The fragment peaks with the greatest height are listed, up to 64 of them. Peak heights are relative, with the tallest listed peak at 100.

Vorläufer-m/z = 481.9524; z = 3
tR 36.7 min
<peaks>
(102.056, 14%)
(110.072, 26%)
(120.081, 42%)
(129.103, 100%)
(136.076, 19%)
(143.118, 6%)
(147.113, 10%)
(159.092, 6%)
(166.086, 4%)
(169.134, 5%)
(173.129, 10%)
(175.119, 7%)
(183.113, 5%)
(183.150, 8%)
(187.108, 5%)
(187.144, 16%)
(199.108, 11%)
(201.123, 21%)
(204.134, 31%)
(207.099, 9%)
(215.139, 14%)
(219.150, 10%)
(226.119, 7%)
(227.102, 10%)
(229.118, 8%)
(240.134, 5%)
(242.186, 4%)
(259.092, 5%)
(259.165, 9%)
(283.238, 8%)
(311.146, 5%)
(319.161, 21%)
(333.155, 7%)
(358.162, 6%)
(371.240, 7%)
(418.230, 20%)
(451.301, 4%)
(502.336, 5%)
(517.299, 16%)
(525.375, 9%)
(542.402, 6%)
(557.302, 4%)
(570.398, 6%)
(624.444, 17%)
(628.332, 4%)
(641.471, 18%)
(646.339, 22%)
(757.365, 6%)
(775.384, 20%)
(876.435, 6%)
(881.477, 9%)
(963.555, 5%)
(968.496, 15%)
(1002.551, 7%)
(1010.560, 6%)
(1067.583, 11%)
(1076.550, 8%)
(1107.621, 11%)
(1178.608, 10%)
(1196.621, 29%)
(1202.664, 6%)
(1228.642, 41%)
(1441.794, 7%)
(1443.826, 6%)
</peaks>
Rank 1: KIKTVVEEVVDGK
Confidence: 0.99
Modified residues: none | Chemical formula: C64H114N16O21 | Calculated mass: 1442.8344 Da | Mass error: +0.6 ppm | Bond coverage: 9 of 12 | Protein match: Keratin, type I cytoskeletal 20 (Krt20, Q9D312) | Protein positions: 406-418 | Precursor neutral mass: 1442.835 Da | Residues whose order the peaks leave open: K1-I2, K3-V5
Labelled peaks:
102.056	imm(E)
129.103	y1-H2O
147.113	y1
187.108	y2-NH3
204.134	y2
242.186	b2
319.161	y3
358.162	internal-VEE
418.230	y4
517.299	y5
542.402	a5
570.398	b5
628.332	y6-H2O
646.339	y6
775.384	y7
1202.664	y11

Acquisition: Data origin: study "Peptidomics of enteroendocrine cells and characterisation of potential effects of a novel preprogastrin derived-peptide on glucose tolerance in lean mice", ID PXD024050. Taxonomy: Mus musculus. Take into account that no protease digestion was applied to these peptides. Acquisition instrument: Q Exactive.